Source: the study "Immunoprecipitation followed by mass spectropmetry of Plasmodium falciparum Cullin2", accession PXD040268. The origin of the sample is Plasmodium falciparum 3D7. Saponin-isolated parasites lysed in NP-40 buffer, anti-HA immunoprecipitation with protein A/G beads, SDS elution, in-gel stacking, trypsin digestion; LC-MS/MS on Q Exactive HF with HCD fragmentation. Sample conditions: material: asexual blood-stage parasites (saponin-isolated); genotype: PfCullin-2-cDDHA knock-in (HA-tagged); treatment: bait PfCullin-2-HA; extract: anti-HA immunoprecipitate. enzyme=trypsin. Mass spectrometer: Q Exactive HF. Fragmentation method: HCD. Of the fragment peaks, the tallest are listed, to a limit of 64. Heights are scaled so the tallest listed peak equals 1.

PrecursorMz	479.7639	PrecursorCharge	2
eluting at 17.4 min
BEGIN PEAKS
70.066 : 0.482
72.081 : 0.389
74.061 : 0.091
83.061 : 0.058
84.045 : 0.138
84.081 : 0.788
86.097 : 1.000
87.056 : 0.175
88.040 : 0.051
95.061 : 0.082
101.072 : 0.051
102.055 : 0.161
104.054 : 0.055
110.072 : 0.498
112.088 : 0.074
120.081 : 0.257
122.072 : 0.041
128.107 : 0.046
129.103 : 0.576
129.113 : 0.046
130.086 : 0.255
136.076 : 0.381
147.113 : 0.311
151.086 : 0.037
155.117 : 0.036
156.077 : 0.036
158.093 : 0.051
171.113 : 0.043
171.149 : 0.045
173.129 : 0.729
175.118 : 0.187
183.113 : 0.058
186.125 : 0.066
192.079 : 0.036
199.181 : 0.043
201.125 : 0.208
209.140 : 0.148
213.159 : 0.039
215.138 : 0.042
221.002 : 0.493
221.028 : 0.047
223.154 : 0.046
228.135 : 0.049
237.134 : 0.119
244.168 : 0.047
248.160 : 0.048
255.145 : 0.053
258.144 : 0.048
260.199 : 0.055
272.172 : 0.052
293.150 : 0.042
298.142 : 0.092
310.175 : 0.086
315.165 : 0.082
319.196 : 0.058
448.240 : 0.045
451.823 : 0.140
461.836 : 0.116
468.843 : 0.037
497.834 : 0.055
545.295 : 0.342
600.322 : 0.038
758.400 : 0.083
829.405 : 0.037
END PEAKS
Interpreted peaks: 147.113 [y1]; 248.160 [y2]; 319.196 [y3]; 448.240 [y4]; 545.295 [y5]; 758.400 [y7]; 201.125 [b2]; 315.165 [b3]; 129.103 [y1-H2O]; 130.086 [y1-NH3]; 183.113 [b2-H2O]; 298.142 [b3-NH3]; 173.129 [a2]; 228.135 [internal LN]; 70.066 [imm. P]; 72.081 [imm. V]; 74.061 [imm. T]; 84.045 [imm. E-H2O]; 84.081 [imm. K-NH3]; 86.097 [imm. L/I]; 87.056 [imm. N]; 102.055 [imm. E]
Call: SLNVPEATK
Est. probability: 99%
Lower-ranked matches: none close
Calculated monoisotopic mass: 957.5131 Da; Precursor error: +0.1 ppm; Backbone bonds with an ion: 7 of 8; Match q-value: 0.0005; From protein: 60S ribosomal protein L3 (PF3D7_1027800, Q8IJC6); Location: 133-141; Measured neutral mass: 957.513 Da; Order not shown by the fragments: S1-L2